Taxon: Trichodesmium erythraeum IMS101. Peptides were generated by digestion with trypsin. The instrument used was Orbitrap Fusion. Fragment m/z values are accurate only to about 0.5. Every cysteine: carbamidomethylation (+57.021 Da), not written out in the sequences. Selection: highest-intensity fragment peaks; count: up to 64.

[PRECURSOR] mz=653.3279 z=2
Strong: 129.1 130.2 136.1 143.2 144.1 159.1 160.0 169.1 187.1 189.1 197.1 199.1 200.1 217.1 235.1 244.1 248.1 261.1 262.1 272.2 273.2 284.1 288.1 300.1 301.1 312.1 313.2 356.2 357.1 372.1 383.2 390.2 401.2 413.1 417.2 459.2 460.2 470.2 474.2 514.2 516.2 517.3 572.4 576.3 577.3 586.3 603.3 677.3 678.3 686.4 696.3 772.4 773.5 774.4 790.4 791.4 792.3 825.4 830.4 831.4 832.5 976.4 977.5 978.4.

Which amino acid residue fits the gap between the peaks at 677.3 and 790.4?
Gap of 113.1 observed, consistent with residue mass 113.1 for leucine or isoleucine (L/I).

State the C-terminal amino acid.
It is lysine (K).

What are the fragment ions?
261.1 -> y2; 390.2 -> y3; 576.3 -> y4; 677.3 -> y5; 790.4 -> y6; 976.4 -> y7; 217.1 -> b2; 516.2 -> b4; 129.1 -> y1-H2O; 244.1 -> y2-NH3; 772.4 -> y6-H2O; 199.1 -> b2-H2O; 312.1 -> b3-H2O; 189.1 -> a2; 159.1 -> imm(W); 577.3 -> y4 13C; 791.4 -> y6 13C

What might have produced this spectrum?
DTLWLTWENK
Conf.: confident, 99%
Other candidates: nothing close

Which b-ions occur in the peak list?
b2 and b4.

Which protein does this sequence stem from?
Transglutaminase-like (Tery_1534, Q115K9), residues 79 to 88.